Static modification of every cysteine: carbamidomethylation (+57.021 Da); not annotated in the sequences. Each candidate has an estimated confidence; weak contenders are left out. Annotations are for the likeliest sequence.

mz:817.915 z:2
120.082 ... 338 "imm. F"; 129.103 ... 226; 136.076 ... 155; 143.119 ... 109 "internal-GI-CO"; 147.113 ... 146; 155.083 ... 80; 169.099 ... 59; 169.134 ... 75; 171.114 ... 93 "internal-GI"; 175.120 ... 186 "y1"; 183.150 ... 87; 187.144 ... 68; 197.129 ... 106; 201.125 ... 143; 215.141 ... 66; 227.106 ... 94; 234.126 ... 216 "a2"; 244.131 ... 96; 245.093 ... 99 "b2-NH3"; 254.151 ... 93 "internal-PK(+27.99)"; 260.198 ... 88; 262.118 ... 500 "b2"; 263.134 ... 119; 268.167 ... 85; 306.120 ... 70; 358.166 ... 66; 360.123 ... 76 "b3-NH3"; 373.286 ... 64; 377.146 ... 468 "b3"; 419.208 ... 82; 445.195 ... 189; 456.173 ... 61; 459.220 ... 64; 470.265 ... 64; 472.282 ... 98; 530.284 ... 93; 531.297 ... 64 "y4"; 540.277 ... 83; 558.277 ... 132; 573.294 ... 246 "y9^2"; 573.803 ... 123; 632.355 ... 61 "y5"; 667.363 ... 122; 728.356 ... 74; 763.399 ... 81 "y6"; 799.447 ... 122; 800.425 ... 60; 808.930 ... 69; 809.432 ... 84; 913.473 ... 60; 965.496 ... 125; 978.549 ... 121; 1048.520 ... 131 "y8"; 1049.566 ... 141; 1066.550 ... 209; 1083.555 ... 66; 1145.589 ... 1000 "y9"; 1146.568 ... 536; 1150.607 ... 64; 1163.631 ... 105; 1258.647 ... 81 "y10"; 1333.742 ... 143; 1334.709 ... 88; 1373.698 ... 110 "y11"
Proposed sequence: NFDIPK(+27.99)EMTGIWR (0.90)
Mods: formylation on K6 | Elemental formula: C74H111N19O21S | Theoretical neutral mass: 1633.7923 Da | Cleavages seen: 8 of 12 | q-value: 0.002

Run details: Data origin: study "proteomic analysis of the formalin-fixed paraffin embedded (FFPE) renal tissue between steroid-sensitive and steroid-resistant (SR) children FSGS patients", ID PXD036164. The specimen is from Homo sapiens. Protease for the digest: trypsin. Data were collected with HCD fragmentation on Q Exactive HF.